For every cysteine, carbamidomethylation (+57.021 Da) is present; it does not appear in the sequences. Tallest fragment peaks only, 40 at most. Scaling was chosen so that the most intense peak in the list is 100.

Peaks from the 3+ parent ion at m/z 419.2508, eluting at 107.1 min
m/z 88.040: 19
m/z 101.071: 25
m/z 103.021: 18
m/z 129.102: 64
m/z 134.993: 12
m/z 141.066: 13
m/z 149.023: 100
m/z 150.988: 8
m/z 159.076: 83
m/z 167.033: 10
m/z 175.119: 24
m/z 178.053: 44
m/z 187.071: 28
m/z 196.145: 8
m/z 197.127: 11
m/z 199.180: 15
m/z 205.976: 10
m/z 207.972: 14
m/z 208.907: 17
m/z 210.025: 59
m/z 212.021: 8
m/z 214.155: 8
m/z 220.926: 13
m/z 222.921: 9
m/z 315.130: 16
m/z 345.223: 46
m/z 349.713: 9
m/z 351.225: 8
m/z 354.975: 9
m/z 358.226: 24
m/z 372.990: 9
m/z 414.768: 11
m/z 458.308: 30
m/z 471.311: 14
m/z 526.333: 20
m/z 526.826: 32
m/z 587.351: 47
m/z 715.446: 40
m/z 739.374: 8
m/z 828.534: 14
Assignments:
88.04,a1
101.07,imm Q
159.08,a2
175.12,y1
187.07,b2
315.13,b3
345.22,y3
349.71,y6-NH3++
358.23,y6++
414.77,y7++
458.31,y4
471.31,y8++
526.33,y9-H2O++
526.83,y9-NH3++
587.35,y5
715.45,y6
828.53,y7
Match: DAQLIKELGLR - 99%
Modified residues: none; Chemical formula: C55H98N16O17; Calculated monoisotopic mass: 1254.7296 Da; Intensity explained: 51%; From protein: Persulfide dioxygenase ETHE1, mitochondrial (ETHE1, O95571); Residues whose order the peaks leave open: D1-A2, G9-L10

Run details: Species listed for the study: Homo sapiens and Mus musculus. The digestion used trypsin. The data come from Q Exactive.